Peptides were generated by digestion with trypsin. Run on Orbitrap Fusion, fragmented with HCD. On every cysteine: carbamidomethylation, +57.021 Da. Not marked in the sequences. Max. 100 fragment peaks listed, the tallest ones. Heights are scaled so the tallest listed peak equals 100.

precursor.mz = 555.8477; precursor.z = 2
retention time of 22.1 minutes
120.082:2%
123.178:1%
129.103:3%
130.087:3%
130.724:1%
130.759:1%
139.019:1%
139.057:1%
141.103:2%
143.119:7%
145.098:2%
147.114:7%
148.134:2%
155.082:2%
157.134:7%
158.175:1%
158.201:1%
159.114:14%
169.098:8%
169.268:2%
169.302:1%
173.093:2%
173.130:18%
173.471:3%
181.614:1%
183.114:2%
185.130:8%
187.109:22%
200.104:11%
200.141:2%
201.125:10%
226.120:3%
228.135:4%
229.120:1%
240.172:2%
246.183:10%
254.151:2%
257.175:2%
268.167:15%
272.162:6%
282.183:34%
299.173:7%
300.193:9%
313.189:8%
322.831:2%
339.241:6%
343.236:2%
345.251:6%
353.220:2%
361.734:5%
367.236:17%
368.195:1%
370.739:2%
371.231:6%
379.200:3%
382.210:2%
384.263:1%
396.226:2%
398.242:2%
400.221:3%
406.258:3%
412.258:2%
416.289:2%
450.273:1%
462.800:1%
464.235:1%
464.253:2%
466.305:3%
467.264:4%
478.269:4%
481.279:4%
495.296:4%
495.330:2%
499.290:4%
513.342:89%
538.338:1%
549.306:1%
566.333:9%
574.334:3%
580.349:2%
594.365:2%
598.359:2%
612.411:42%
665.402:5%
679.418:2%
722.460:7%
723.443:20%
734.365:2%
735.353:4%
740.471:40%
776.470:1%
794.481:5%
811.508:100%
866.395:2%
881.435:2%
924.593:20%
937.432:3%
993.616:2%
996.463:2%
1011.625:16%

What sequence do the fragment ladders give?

Precursor neutral mass is 1109.681 Da (m/z 555.8477, charge state 2+).

Series: y; read from: C-terminus; start: water plus a proton (19.018):
y1 147.114: +128.096 = K
y2 246.183: +99.069 = V
y3 345.251: +99.068 = V
y4 416.289: +71.038 = A
y5 513.342: +97.053 = P
y6 612.411: +99.069 = V
y7 740.471: +128.060 = Q
y8 811.508: +71.037 = A
y9 924.593: +113.085 = L/I
y10 1011.625: +87.032 = S
From: last y ion; to: whole peptide (MH+); difference: 99.06 = V

b series, N-terminal residue first, counted from a proton (1.007):
b2 187.109: +186.102 = maybe S + V; order not shown
b3 300.193: +113.084 = L/I
b4 371.231: +71.038 = A
b5 499.290: +128.059 = Q
b6 598.359: +99.069 = V

Peptide matched to the spectrum: VSIAQVPAVVK, computed mass 1109.681 Da. These steps cannot tell L from I.

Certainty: secure, 99%
Fragment matches: 129.103 [y1-H2O] | 130.087 [y1-NH3] | 147.114 [y1] | 157.134 [int IA-CO] | 159.114 [a2] | 169.098 [b2-H2O] | 173.130 [int SI-CO] | 183.114 [int SI-H2O] | 185.130 [int IA] | 187.109 [b2] | 200.104 [int AQ] | 200.141 [int QV-CO] | 201.125 [int SI] | 228.135 [int QV] | 246.183 [y2] | 254.151 [int SIA-H2O] | 257.175 [y5²⁺] | 268.167 [int VPA] | 272.162 [int SIA] | 282.183 [b3-H2O] | 299.173 [int AQV] | 300.193 [b3] | 313.189 [int IAQ] | 343.236 [a4] | 345.251 [y3] | 353.220 [b4-H2O] | 367.236 [int VPAV] | 370.739 [y7²⁺] | 371.231 [b4] | 396.226 [int AQVP] | 400.221 [int SIAQ] | 406.258 [y8²⁺] | 412.258 [int IAQV] | 416.289 [y4] | 462.800 [y9²⁺] | 481.279 [b5-H2O] | 499.290 [b5] | 513.342 [y5] | 580.349 [b6-H2O] | 598.359 [b6] | 612.411 [y6] | 723.443 [y7-NH3] | 740.471 [y7] | 794.481 [y8-NH3] | 811.508 [y8] | 924.593 [y9] | 993.616 [y10-H2O] | 1011.625 [y10]